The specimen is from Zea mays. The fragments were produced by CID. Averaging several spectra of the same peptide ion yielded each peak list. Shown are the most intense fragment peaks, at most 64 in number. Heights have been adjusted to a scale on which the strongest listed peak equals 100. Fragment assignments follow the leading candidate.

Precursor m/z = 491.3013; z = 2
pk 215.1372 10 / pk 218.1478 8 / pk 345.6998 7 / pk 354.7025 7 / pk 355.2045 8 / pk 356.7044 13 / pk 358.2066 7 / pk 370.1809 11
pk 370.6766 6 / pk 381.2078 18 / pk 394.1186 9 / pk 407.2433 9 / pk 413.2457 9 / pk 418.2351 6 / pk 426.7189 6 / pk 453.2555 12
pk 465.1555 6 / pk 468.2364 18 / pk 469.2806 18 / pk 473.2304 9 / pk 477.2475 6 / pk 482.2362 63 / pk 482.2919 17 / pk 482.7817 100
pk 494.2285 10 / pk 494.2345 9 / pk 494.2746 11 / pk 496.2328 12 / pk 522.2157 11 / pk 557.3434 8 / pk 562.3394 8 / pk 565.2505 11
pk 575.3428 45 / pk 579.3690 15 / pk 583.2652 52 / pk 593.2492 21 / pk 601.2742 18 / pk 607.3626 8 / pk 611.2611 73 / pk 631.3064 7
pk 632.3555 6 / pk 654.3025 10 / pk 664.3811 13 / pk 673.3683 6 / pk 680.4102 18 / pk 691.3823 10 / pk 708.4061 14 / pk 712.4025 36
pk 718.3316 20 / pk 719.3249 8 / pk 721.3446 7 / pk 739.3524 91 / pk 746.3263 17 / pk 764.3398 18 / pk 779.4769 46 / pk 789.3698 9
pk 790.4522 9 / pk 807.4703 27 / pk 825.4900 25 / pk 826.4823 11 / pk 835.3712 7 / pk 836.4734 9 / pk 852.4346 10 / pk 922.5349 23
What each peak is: 575.3428 y5, 712.4025 y6 +H, 356.7044 y6++, 825.4900 y7 +L, 413.2457 y7++, 407.2433 b3 +RLH, 494.2746 b4 +S, 607.3626 b5 +I, 708.4061 b6 +T, 354.7025 b6++, 807.4703 b7 +V, 358.2066 y3-NH3, 557.3434 y5-H2O, 477.2475 b4-NH3, 691.3823 b6-NH3, 345.6998 b6-H2O++, 790.4522 b7-NH3, 579.3690 a5, 680.4102 a6, 779.4769 a7, 482.2919 precursor-H2O++, 482.7817 precursor-NH3++, 826.4823 y7 isotope
Proposed sequence: RLHSITVR, very high, 99%
Formula: C42H76N16O11
Theoretical neutral mass: 980.5879 Da
Bonds covered: 7 of 7
Order taken from the database: none